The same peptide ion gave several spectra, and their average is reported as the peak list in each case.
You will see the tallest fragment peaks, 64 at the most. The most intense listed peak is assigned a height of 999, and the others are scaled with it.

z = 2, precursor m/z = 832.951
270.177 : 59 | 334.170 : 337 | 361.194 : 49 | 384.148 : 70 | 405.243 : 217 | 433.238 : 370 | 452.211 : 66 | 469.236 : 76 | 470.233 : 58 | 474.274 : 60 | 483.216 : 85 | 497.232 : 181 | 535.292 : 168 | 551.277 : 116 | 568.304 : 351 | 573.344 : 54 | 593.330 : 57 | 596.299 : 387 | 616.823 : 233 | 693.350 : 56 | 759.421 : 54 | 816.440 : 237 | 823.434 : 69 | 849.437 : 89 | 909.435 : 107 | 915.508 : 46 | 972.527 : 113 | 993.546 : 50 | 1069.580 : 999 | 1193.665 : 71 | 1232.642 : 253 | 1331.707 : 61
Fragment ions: y2 +WR 361.194 | y3 +I 474.274 | y4 +V 573.344 | y5 +W 759.421 | y6 +G 816.440 | y7 +V 915.508 | y8 +G 972.527 | y9 +P 1069.580 | y9 2+ 535.292 | y10 +Y 1232.642 | y10 2+ 616.823 | y11 +V 1331.707 | b3 +YGL 334.170 | b4 +V 433.238 | b5 +Y 596.299 | b6 +P 693.350 | b8 +GV 849.437 | a4 405.243 | a5 568.304 | internal GLV 270.177
Hits:
1. YGLVYPGVGWVIWR	0.99
Modified residues: none | Formula: C84H117N19O17 | Share of listed intensity explained: 81% | Residues the ladder does not order: Y1-L3, W13-R14

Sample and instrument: The analysed material came from Zea mays. The fragmentation method was CID.